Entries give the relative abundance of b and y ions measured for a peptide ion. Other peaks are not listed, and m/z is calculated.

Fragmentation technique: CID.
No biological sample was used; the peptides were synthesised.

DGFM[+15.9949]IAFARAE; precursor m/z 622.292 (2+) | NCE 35
219.098: 7 "y2"
320.124: 6 "b3"
375.199: 32 "y3"
446.236: 48 "y4"
462.734: 8 "y8^2"
467.159: 28 "b4"
513.247: 21 "b9^2"
536.268: 18 "y9^2"
548.766: 20 "b10^2"
564.779: 2 "y10^2"
580.244: 40 "b5"
593.304: 71 "y5"
651.281: 32 "b6"
664.341: 100 "y6"
777.425: 35 "y7"
798.349: 27 "b7"
869.386: 23 "b8"
924.461: 15 "y8"
1025.487: 27 "b9"
1096.524: 9 "b10"

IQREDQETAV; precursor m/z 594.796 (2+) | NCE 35
189.123: 4 "y2"
242.150: 3 "b2"
290.171: 4 "y3"
398.251: 5 "b3"
419.214: 3 "y4"
450.215: 4 "b7^2"
474.225: 1 "y8^2"
500.738: 22 "b8^2"
527.294: 100 "b4"
536.257: 95 "b9^2"
547.272: 4 "y5"
642.321: 8 "b5"
770.379: 9 "b6"
899.422: 14 "b7"
947.443: 5 "y8"
1000.469: 17 "b8"
1071.506: 4 "b9"

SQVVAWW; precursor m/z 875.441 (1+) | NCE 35
315.166: 2 "b3"
391.176: 3 "y2"
414.235: 4 "b4"
462.214: 2 "y3"
485.272: 18 "b5"
561.282: 6 "y4"
660.350: 4 "y5"
671.351: 100 "b6"

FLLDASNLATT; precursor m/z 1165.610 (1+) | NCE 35
489.271: 3 "b4"
519.277: 1 "y5"
560.308: 5 "b5"
606.309: 3 "y6"
647.340: 3 "b6"
677.346: 3 "y7"
761.383: 14 "b7"
792.373: 3 "y8"
874.467: 68 "b8"
905.457: 5 "y9"
945.504: 78 "b9"
1018.542: 6 "y10"
1046.552: 100 "b10"

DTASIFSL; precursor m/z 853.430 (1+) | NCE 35
288.119: 1 "b3"
366.202: 5 "y3"
375.151: 5 "b4"
479.286: 8 "y4"
488.235: 33 "b5"
566.318: 8 "y5"
635.304: 100 "b6"
637.356: 8 "y6"
722.336: 82 "b7"
738.403: 2 "y7"

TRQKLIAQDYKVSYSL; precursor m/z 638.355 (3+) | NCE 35
219.134: 15 "y2"
257.658: 1 "b4^2"
258.156: 7 "b2"
314.200: 8 "b5^2"
348.700: 3 "y6^2"
370.742: 13 "b6^2"
382.197: 7 "y3"
386.215: 6 "b3"
406.261: 14 "b7^2"
430.232: 2 "y7^2"
469.229: 4 "y4"
470.290: 18 "b8^2"
487.745: 5 "y8^2"
514.310: 18 "b4"
527.804: 45 "b9^2"
551.774: 14 "y9^2"
568.298: 13 "y5"
587.293: 14 "y10^2"
609.336: 56 "b10^2"
627.394: 38 "b5"
643.835: 4 "y11^2"
673.383: 36 "b11^2"
696.393: 27 "y6"
700.377: 17 "y12^2"
722.917: 29 "b12^2"
740.478: 39 "b6"
764.424: 12 "y13^2"
766.433: 63 "b13^2"
811.515: 39 "b7"
828.454: 9 "y14^2"
847.965: 100 "b14^2"
859.456: 39 "y7"
891.481: 90 "b15^2"
906.504: 3 "y15^2"
939.573: 8 "b8"
974.483: 32 "y8"
1054.600: 9 "b9"
1102.542: 11 "y9"
1173.579: 14 "y10"
1217.664: 4 "b10"
1286.663: 2 "y11"

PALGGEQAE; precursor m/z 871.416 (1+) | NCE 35
282.181: 2 "b3"
339.203: 4 "b4"
347.156: 3 "y3"
396.224: 5 "b5"
476.199: 2 "y4"
525.267: 46 "b6"
533.220: 2 "y5"
590.242: 14 "y6"
653.325: 58 "b7"
703.326: 39 "y7"
724.362: 100 "b8"
774.363: 4 "y8"